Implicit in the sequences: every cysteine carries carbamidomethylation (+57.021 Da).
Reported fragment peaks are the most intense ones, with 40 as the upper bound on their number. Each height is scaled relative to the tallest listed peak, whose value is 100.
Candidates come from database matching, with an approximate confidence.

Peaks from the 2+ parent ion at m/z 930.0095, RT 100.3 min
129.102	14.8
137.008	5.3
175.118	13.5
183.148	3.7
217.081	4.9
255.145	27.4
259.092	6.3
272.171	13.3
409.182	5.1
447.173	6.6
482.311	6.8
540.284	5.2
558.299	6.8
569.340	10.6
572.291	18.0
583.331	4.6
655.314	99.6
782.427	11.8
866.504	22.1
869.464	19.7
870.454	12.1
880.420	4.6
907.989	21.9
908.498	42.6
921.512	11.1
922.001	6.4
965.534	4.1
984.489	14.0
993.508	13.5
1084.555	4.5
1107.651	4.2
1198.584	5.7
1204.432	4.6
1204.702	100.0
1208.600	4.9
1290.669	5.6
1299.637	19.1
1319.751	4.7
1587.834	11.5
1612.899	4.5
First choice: TQGPRDPQLPTVSPLPR
Conf.: firm, 99%
Modified residues: none; Molecular formula: C81H135N25O25; Backbone bonds with an ion: 9 of 16; Precursor neutral mass: 1858.004 Da
Annotation: y1 at 175.118, y2-NH3 at 255.145, y2 at 272.171, y4 at 482.311, b5 at 540.284, y5 at 569.340, b6 at 655.314, y8 at 866.504, b8 at 880.420, precursor-NH3++ at 921.512, b9 at 993.508, y10 at 1107.651, y11 at 1204.702, b12 at 1290.669, y12 at 1319.751, b15 at 1587.834, y15-NH3 at 1612.899

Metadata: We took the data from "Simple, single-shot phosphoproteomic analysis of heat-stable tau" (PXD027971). Organisms in this study: Macaca mulatta and Rattus norvegicus. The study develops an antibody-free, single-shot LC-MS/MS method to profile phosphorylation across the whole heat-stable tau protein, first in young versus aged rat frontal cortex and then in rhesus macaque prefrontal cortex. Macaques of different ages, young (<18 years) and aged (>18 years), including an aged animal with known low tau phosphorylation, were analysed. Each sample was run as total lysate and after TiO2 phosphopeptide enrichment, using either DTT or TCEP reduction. Experimental condition: material: dorsolateral prefrontal cortex; time: 25.3 years of age; age group: aged; extract: heat-stable fraction, total lysate (unenriched). The digest was prepared with trypsin. These spectra were measured on Q Exactive.